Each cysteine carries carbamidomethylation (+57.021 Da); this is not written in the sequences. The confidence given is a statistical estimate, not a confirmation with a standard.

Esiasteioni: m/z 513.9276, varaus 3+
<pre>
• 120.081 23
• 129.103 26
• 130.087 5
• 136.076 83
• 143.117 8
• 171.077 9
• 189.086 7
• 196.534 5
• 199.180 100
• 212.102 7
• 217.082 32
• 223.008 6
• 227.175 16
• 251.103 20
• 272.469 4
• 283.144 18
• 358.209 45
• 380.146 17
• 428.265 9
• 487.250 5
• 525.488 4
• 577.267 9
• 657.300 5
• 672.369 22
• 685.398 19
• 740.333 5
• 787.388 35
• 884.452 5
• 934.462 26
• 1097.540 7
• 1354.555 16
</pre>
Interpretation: LITDYFN(+0.98)GKEPNK
Assignment confidence: 99%
Modified residues: deamidation on N7 | Formula: C70H106N16O23 | Monoisotopic mass: 1538.7617 Da | Error: -0.5 ppm | Backbone bonds with an ion: 7 of 12 | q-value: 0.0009 | Source protein: Hsp70-like protein (BJF96_g302, A0A2J8E5I6) | Protein positions: 350-362 | Species: Verticillium dahliae | Residues whose order the peaks leave open: T3-D4, G8-K9, P11-K13
Assignments: 199.180 = a2, 136.076 = imm. Y, 358.209 = y3, 787.388 = y7, 217.082 = int TD, 934.462 = y8, 129.103 = y1-H2O, 120.081 = imm. F, 672.369 = y6, 380.146 = int TDY, 227.175 = b2, 189.086 = int TD-CO, 212.102 = int PN, 1097.540 = y9, 130.087 = y1-NH3, 487.250 = y4, 657.300 = y11 2+

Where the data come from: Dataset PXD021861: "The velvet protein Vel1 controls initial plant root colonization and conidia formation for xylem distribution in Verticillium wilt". The sample under study is from Verticillium dahliae JR2. Sample details: strain: JR2; material: mycelium; medium: potato dextrose medium; time: 72 h growth; extract: GFP-Trap affinity pull-down. Protein cleavage by trypsin. Tandem mass spectra were obtained on Q Exactive HF. Multiply charged fragments may be listed at their singly charged m/z, since the data were charge-deconvoluted.